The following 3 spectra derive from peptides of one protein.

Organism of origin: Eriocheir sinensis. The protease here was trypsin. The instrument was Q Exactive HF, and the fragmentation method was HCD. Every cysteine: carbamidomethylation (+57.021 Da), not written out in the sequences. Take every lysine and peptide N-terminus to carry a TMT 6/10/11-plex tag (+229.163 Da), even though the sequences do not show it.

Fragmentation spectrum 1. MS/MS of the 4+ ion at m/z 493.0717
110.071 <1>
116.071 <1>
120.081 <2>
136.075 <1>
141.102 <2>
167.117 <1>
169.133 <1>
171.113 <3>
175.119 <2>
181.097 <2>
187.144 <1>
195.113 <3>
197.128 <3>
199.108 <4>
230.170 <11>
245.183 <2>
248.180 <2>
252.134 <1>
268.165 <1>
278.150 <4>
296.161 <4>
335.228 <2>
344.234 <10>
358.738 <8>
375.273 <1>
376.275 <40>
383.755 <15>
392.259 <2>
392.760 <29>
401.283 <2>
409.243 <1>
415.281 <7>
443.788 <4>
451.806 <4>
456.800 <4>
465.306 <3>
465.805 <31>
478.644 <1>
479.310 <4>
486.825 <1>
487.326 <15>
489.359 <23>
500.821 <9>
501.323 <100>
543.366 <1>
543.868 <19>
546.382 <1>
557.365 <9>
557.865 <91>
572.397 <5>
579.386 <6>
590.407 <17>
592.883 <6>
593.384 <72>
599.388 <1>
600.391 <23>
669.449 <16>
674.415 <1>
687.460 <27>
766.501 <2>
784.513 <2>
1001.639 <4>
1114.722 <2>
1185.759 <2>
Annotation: 376.275 is y1 +K | 489.359 is y2 +I | 245.183 is y2^2+ | 590.407 is y3 +T | 687.460 is y4 +P | 344.234 is y4^2+ | 784.513 is y5 +P | 392.760 is y5^2+ | 358.738 is b2^2+ +KE | 415.281 is b3^2+ +I | 465.805 is b4^2+ +T | 1001.639 is b5 +A | 501.323 is b5^2+ | 1114.722 is b6 +L | 557.865 is b6^2+ | 1185.759 is b7 +A | 593.384 is b7^2+ | 572.397 is y3-18 | 669.449 is y4-18 | 335.228 is y4-18^2+ | 766.501 is y5-18 | 383.755 is y5-18^2+ | 456.800 is b4-18^2+ | 167.117 is int(PP-28) | 171.113 is int(PT-28) | 181.097 is int(PT-18) | 195.113 is int(PP) | 199.108 is int(PT) | 278.150 is int(PPT-18) | 296.161 is int(PPT) | 409.243 is int(PPTI) | 230.170 is cleaved tag
Proposed peptide: KEITALAPPTIK
Est. probability: 99%

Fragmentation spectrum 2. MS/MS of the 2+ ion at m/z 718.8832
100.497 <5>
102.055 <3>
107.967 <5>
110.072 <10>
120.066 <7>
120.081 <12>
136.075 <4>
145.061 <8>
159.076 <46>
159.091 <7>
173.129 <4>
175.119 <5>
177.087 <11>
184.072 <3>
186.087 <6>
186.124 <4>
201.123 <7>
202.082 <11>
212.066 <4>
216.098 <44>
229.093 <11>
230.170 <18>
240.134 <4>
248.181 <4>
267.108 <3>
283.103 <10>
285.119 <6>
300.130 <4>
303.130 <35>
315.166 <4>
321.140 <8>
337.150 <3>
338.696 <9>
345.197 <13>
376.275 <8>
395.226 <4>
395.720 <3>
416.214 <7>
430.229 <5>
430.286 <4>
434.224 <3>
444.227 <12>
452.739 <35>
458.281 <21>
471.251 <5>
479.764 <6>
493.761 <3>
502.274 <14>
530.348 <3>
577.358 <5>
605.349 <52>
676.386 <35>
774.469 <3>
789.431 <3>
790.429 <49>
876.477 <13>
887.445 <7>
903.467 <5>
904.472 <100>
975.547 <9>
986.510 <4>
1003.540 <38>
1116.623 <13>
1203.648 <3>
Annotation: 120.066 is y1 +T | 177.087 is y2 +G | 321.140 is y4 +SG | 434.224 is y5 +L | 345.197 is b1 +D | 458.281 is b2 +L | 605.349 is b3 +F | 676.386 is b4 +A | 790.429 is b5 +N | 904.472 is b6 +N | 1003.540 is b7 +V | 1116.623 is b8 +L | 1203.648 is b9 +S | 102.055 is y1-18 | 159.076 is y2-18 | 216.098 is y3-18 | 303.130 is y4-18 | 416.214 is y5-18 | 887.445 is b6-17 | 986.510 is b7-17 | 430.286 is a2 | 577.358 is a3 | 876.477 is a6 | 975.547 is a7 | 145.061 is int(SG) | 173.129 is int(LS-28) | 184.072 is int(SGG-18) | 186.087 is int(AN) | 201.123 is int(LS) | 202.082 is int(SGG) | 229.093 is int(NN) | 300.130 is int(ANN) | 315.166 is int(LSGG) | 120.081 is imm(F) | 230.170 is cleaved tag
Proposed peptide: DLFANNVLSGGT
Est. probability: 99%

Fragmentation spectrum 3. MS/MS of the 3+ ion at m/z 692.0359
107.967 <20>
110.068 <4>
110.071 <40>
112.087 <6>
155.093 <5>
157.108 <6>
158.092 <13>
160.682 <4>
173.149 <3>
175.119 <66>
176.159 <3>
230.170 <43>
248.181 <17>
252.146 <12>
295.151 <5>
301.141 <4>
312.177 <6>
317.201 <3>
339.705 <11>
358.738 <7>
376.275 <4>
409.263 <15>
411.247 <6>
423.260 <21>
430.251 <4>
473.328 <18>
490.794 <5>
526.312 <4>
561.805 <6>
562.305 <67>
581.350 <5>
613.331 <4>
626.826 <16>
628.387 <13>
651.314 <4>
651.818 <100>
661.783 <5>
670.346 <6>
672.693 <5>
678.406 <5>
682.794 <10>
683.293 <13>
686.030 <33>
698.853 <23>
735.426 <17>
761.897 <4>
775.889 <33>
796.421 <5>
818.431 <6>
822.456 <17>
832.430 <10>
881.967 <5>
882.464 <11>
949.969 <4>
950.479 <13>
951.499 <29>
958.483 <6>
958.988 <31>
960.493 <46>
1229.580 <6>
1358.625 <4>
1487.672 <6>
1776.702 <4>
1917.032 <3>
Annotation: 175.119 is y1 +R | 312.177 is y2 +H | 411.247 is y3 +V | 581.350 is y5 +GI | 678.406 is y6 +P | 339.705 is y6^2+ | 735.426 is y7 +G | 822.456 is y8 +S | 951.499 is y9 +E | 1229.580 is y11 +YD | 1358.625 is y12 +E | 1487.672 is y13 +E | 358.738 is b2^2+ +KE | 423.260 is b3^2+ +E | 562.305 is b5^2+ +YD | 626.826 is b6^2+ +E | 670.346 is b7^2+ +S | 698.853 is b8^2+ +G | 775.889 is b10^2+ +PG | 832.430 is b11^2+ +I | 881.967 is b12^2+ +V | 157.108 is y1-18 | 158.092 is y1-17 | 295.151 is y2-17 | 686.030 is precursor-18^3+ | 110.071 is imm(H) | 112.087 is imm(R-17) | 230.170 is cleaved tag | 882.464 is b12^2+ 13C
Proposed peptide: KEEYDESGPGIVHR
Est. probability: 99%

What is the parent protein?
Skeletal muscle actin 1 (ActSK1, A0A0B5J9E4).

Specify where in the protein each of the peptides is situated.
DLFANNVLSGGT (293-304), KEITALAPPTIK (316-327), KEEYDESGPGIVHR (360-373).

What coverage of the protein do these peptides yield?
Covered: 38 of 376 residues = 10%.